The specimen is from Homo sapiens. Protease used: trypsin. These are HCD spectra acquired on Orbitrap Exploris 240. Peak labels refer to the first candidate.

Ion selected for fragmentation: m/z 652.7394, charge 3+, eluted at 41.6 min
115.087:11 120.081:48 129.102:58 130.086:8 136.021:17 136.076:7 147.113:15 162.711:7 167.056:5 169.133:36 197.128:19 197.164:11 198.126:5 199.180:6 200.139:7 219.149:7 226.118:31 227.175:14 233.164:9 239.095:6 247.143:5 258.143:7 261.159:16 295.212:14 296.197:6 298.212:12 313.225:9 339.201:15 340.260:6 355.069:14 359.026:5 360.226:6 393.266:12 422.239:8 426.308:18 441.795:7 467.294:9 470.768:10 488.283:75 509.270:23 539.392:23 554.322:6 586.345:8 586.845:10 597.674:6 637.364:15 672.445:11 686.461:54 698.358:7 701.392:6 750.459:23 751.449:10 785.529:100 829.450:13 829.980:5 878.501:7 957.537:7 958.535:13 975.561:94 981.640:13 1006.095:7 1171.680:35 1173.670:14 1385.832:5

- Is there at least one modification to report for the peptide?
  Modifications to report: none.

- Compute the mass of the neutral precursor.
  1955.196 Da = 3 × (m/z − 1.00728).

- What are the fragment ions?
  785.529 is b(7); 975.561 is y(8); 488.283 is y(8)^2; 129.102 is y(1)-H2O; 686.461 is b(6); 120.081 is immonium F; 169.133 is int VP-CO; 1171.680 is y(10); 226.118 is int PQ; 509.270 is y(4); 750.459 is y(6); 539.392 is b(5); 197.128 is int VP; 426.308 is b(4); 261.159 is int IF; 637.364 is y(5); 147.113 is y(1); 339.201 is int PQL; 227.175 is int II; 295.212 is b(3)-H2O; 958.535 is y(8)-NH3; 981.640 is b(9); 298.212 is int AII; 393.266 is b(7)^2; 586.845 is y(10)^2 13C; 313.225 is b(3); 233.164 is int IF-CO; 586.345 is y(10)^2; 130.086 is y(1)-NH3; 422.239 is y(3); 878.501 is y(7); 258.143 is y(2)-NH3; 219.149 is int FV-CO; 957.537 is y(8)-H2O; 441.795 is b(8)^2; 200.139 is b(2); 360.226 is int IFV; 296.197 is b(3)-NH3; 199.180 is int II-CO; 340.260 is int III; 247.143 is int FV

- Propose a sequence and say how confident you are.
  KAIIIFVPVPQLKSFQK
Assignment confidence: almost certain